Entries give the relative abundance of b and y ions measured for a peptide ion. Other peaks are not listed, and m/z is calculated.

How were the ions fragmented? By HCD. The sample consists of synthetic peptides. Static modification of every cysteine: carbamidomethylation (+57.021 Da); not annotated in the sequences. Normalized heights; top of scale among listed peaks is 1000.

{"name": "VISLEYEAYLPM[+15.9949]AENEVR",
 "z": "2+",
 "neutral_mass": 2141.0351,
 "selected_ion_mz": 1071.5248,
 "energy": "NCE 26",
 "peak_list": [[175.119,27,"y1"],[213.160,29,"b2"],[274.187,22,"y2"],[300.192,37,"b3"],[403.230,13,"y3"],[413.276,14,"b4"],[517.273,39,"y4"],[542.318,65,"b5"],[646.315,25,"y5"],[705.382,49,"b6"],[717.353,33,"y6"],[800.869,4,"y13(2+)"],[834.424,54,"b7"],[864.388,17,"y7"],[865.391,7,"y14(2+)"],[905.461,121,"b8"],[961.441,1000,"y8"],[965.449,3,"y16(2+)"],[1068.525,155,"b9"],[1074.525,295,"y9"],[1181.609,81,"b10"],[1237.588,199,"y10"],[1308.625,130,"y11"],[1437.668,67,"y12"],[1600.731,38,"y13"],[1729.774,8,"y14"]]}

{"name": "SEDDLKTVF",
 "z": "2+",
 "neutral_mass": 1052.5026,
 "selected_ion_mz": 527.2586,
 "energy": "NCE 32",
 "peak_list": [[166.086,1000,"y1"],[217.082,778,"b2"],[265.155,61,"y2"],[332.109,128,"b3"],[366.202,10,"y3"],[395.185,11,"b7(2+)"],[447.136,189,"b4"],[494.297,232,"y4"],[560.220,134,"b5"],[607.381,141,"y5"],[688.315,72,"b6"],[722.408,76,"y6"],[789.362,347,"b7"],[837.435,288,"y7"],[888.431,123,"b8"]]}

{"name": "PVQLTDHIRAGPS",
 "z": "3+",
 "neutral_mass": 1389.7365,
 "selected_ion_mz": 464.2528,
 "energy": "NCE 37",
 "peak_list": [[197.128,693,"b2"],[203.103,438,"y2"],[260.124,92,"y3"],[325.187,429,"b3"],[331.161,43,"y4"],[369.206,454,"y7(2+)"],[396.206,24,"b7(2+)"],[426.720,119,"y8(2+)"],[438.271,42,"b4"],[477.244,140,"y9(2+)"],[487.262,738,"y5"],[530.799,18,"b9(2+)"],[533.786,118,"y10(2+)"],[566.317,18,"b10(2+)"],[594.828,17,"b11(2+)"],[597.815,24,"y11(2+)"],[600.346,1000,"y6"],[647.349,29,"y12(2+)"],[654.346,43,"b6"],[737.405,980,"y7"],[791.405,29,"b7"],[852.432,356,"y8"],[953.480,663,"y9"],[1066.564,316,"y10"],[1194.623,8,"y11"]]}

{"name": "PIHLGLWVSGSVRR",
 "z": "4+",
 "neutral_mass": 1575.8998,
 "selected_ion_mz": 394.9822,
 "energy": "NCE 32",
 "peak_list": [[174.605,14,"b3(2+)"],[175.119,258,"y1"],[211.144,32,"b2"],[221.130,15,"y6(3+)"],[231.147,36,"b4(2+)"],[259.164,38,"y4(2+)"],[259.658,64,"b5(2+)"],[287.675,93,"y5(2+)"],[331.191,809,"y6(2+)"],[348.203,285,"b3"],[380.725,1000,"y7(2+)"],[409.240,15,"b7(2+)"],[456.262,37,"y12(3+)"],[461.287,43,"b4"],[473.764,510,"y8(2+)"],[517.320,53,"y4"],[518.309,348,"b5"],[530.307,92,"y9(2+)"],[558.817,155,"y10(2+)"],[574.342,50,"y5"],[615.359,98,"y11(2+)"],[631.393,175,"b6"],[661.374,186,"y6"],[760.442,38,"y7"],[817.472,27,"b7"]]}

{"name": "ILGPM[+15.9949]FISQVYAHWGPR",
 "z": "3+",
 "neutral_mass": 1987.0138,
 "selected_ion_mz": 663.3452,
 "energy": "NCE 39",
 "peak_list": [[175.119,341,"y1"],[227.175,141,"b2"],[272.172,126,"y2"],[284.197,65,"b3"],[326.669,145,"y5(2+)"],[329.193,460,"y3"],[443.720,79,"y7(2+)"],[493.254,92,"y8(2+)"],[515.273,668,"y4"],[528.285,51,"b5"],[600.799,236,"y10(2+)"],[652.331,507,"y5"],[657.341,102,"y11(2+)"],[675.353,84,"b6"],[723.369,567,"y6"],[730.875,84,"y12(2+)"],[886.432,1000,"y7"],[985.500,433,"y8"],[1113.559,155,"y9"],[1200.591,798,"y10"],[1313.675,205,"y11"],[1460.743,151,"y12"]]}

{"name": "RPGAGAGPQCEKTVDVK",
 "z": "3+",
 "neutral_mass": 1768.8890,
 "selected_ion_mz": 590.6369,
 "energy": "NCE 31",
 "peak_list": [[147.113,381,"y1"],[246.181,922,"y2"],[254.161,47,"b2"],[255.643,17,"b6(2+)"],[284.154,23,"b7(2+)"],[332.680,35,"b8(2+)"],[361.208,48,"y3"],[382.220,26,"b4"],[396.709,49,"b9(2+)"],[439.241,39,"b5"],[476.725,69,"b10(2+)"],[489.750,25,"y8(2+)"],[510.278,134,"b6"],[541.246,26,"b11(2+)"],[561.324,67,"y5"],[567.300,460,"b7"],[602.306,46,"y10(2+)"],[605.293,56,"b12(2+)"],[630.816,15,"y11(2+)"],[655.817,140,"b13(2+)"],[664.353,23,"b8"],[689.419,65,"y6"],[705.351,82,"b14(2+)"],[762.865,1000,"b15(2+)"],[792.411,187,"b9"],[807.401,46,"y16(2+)"],[812.399,61,"b16(2+)"],[818.462,69,"y7"],[952.442,80,"b10"],[978.492,121,"y8"],[1081.484,138,"b11"],[1209.579,13,"b12"]]}

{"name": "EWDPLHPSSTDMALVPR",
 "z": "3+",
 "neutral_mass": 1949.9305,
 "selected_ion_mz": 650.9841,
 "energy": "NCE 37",
 "peak_list": [[175.119,560,"y1"],[272.172,486,"y2"],[371.240,367,"y3"],[484.324,815,"y4"],[555.361,771,"y5"],[587.300,67,"y11(2+)"],[655.830,114,"y12(2+)"],[686.402,441,"y6"],[760.898,82,"y14(2+)"],[801.429,191,"y7"],[989.508,81,"y9"],[1076.541,142,"y10"],[1173.593,1000,"y11"],[1265.543,75,"b11"]]}